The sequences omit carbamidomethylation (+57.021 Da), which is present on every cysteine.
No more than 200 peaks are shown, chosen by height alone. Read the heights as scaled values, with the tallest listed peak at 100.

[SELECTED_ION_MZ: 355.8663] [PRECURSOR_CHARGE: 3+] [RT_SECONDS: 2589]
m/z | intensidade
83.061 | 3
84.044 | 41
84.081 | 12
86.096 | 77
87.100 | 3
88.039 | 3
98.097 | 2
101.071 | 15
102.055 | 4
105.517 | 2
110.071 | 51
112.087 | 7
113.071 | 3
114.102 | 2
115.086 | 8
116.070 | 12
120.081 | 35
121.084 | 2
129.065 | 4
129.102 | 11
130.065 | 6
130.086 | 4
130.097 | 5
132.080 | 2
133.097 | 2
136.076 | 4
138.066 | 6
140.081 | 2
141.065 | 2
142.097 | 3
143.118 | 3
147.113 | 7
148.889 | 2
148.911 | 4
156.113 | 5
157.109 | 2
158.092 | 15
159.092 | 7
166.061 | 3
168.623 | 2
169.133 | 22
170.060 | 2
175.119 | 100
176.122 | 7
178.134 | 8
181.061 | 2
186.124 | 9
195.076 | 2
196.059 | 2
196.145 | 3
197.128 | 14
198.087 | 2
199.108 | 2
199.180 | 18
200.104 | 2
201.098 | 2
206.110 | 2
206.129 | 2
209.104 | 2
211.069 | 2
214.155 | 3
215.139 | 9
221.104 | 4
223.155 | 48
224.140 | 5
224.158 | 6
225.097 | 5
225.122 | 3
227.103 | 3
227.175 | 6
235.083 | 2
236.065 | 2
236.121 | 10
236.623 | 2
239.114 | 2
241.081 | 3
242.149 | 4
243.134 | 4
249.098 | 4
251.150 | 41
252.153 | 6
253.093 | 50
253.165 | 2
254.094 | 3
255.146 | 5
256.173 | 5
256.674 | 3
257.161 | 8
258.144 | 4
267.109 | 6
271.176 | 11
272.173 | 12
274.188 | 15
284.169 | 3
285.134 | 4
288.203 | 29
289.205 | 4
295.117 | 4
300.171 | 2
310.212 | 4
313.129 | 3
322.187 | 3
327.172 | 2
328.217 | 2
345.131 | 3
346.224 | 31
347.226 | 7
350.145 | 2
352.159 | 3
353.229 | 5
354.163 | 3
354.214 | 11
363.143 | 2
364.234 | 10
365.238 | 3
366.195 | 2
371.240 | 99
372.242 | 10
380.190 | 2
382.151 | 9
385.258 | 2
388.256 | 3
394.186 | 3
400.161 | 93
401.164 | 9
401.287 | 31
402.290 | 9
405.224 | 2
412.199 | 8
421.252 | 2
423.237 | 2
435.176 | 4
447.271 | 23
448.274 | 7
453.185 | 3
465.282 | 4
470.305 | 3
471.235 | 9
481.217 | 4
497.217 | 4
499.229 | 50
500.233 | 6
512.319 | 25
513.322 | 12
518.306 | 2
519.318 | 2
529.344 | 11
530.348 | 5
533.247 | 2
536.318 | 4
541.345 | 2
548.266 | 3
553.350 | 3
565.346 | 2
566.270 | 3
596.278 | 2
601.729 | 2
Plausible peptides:
* DHFVPVPVR [99%]
PTMs: none
Formula: C50H76N14O12
Calculated monoisotopic mass: 1064.5767 Da
Intensity explained: 44%
Bonds covered: 7 of 8
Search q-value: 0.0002
Measured neutral mass: 1064.577 Da
Stretches of unproven order: D1-H2
Peak annotations: 175.12 [y1+] | 274.19 [y2+] | 371.24 [y3+] | 186.12 [y3++] | 470.31 [y4+] | 253.09 [b2+] | 400.16 [b3+] | 499.23 [b4+] | 596.28 [b5+] | 157.11 [y1-H2O+] | 158.09 [y1-NH3+] | 257.16 [y2-NH3+] | 353.23 [y3-H2O+] | 354.21 [y3-NH3+] | 235.08 [b2-H2O+] | 382.15 [b3-H2O+] | 481.22 [b4-H2O+] | 88.04 [a1+] | 225.10 [a2+] | 471.24 [a4+] | 169.13 [internal VP-CO] | 197.13 [internal VP] | 285.13 [internal HF] | 110.07 [immonium H] | 112.09 [immonium R-NH3] | 120.08 [immonium F] | 121.08 [immonium F 13C] | 176.12 [y1+ 13C] | 254.09 [b2+ 13C] | 372.24 [y3+ 13C] | 401.16 [b3+ 13C] | 500.23 [b4+ 13C]
Further peaks fit a co-eluting peptide: HLLTAQLIR (3+), giving 251.15 [b2+] | 288.20 [y2+] | 364.23 [b3+] | 401.29 [y3+] | 465.28 [b4+] | 529.34 [y4+] | 536.32 [b5+]

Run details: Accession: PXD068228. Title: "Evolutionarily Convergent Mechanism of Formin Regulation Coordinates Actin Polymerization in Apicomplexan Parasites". The sample analysed here came from Toxoplasma gondii ME49. Experimental condition: strain: ME49; extract: in-gel tryptic digest. The sample was digested using trypsin. MS used: Orbitrap Eclipse.